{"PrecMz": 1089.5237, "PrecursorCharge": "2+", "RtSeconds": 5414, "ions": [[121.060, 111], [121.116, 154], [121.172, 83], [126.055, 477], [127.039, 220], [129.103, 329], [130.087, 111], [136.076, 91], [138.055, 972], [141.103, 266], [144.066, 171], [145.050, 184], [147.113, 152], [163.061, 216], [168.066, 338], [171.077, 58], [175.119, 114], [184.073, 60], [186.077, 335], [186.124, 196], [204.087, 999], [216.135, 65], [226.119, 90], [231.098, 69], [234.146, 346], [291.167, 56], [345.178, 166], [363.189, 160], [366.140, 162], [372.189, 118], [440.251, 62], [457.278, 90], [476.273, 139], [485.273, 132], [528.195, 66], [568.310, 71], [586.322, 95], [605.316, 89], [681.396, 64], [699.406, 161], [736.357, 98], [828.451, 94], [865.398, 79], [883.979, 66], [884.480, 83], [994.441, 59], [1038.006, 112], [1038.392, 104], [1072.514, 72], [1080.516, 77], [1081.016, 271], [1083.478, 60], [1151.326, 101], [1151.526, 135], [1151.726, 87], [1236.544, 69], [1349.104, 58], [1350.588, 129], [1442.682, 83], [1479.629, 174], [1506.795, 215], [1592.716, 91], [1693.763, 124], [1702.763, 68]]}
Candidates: {"[+57.0215]-KGEITIENNQEEMEIESK": "90%"}
Modified residues: carbamidomethylation on the N-terminus; Calculated monoisotopic mass: 2177.0158 Da; Explained intensity: 36%; Protein match: Hemolin (A0A8R2M820); Location: 904-921; Observed mass: 2177.033 Da
Matched peaks:
234.15: y2+
129.10: y1-H2O+
186.12: b1+
1479.63: y12+
345.18: y3-H2O+
699.41: b6+
363.19: y3+
147.11: y1+
476.27: y4+
485.27: b4+
1350.59: y11+
1693.76: y14+
372.19: b3+
130.09: y1-NH3+
736.36: y6+
586.32: b5+
828.45: b7+
1592.72: y13+
457.28: a4+
226.12: b2-NH3+
605.32: y5+
1442.68: b12+
865.40: y7+
1080.52: prec-H2O++
568.31: b5-H2O+
1236.54: y10+
1702.76: b14+
216.14: y2-H2O+
681.40: b6-H2O+
994.44: y8+

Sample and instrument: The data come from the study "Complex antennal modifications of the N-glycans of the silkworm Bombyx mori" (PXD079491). Source organism: Bombyx mori. The enzyme used for digestion was trypsin. Instrument: Q Exactive HF; fragmentation: HCD.